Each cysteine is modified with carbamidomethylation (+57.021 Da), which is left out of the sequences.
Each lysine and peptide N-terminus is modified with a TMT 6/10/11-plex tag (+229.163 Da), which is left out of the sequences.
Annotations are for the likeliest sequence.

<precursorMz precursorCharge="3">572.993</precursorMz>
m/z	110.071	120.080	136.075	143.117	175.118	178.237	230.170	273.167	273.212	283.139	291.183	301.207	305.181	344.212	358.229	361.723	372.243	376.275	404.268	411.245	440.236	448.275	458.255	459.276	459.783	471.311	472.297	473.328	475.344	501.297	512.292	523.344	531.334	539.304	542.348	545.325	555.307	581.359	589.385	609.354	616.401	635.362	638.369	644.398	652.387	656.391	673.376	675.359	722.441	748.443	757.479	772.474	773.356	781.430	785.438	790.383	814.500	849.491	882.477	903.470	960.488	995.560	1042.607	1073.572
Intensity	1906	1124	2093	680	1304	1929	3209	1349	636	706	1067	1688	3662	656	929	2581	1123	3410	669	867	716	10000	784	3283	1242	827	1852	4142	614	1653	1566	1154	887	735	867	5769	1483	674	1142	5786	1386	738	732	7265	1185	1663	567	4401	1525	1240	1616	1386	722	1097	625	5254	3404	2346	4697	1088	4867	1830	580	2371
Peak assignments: 175.118 y1, 411.245 y3, 512.292 y4, 675.359 y5, 790.383 y6, 903.470 y7, 960.488 y8, 1073.572 y9, 301.207 b1, 448.275 b2, 545.325 b3, 644.398 b4, 757.479 b5, 814.500 b6, 1042.607 b8, 773.356 y6-NH3, 273.212 a1, 616.401 a4, 110.071 Imm-H, 120.080 Imm-F, 136.075 Imm-Y, 230.170 tag ion
First choice: AFPVLGIDYTHVR
Estimated confidence: very high
Other candidates: none close
Modifications: only the fixed ones | Formula: C78[13C]4H126N19[15N]O20 | Calculated mass: 1715.9562 Da | Share of listed intensity explained: 49% | Cleavages seen: 11 of 12 | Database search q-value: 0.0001 | Species: Felis catus | Neutral mass: 1715.957 Da | Order not shown by the fragments: H11-V12

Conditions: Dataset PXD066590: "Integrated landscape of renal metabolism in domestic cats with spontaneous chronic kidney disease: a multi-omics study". In terms of species, the sample is from Felis catus. The sample: material: kidney medulla. The protease used was trypsin. Instrument: Orbitrap Fusion Lumos.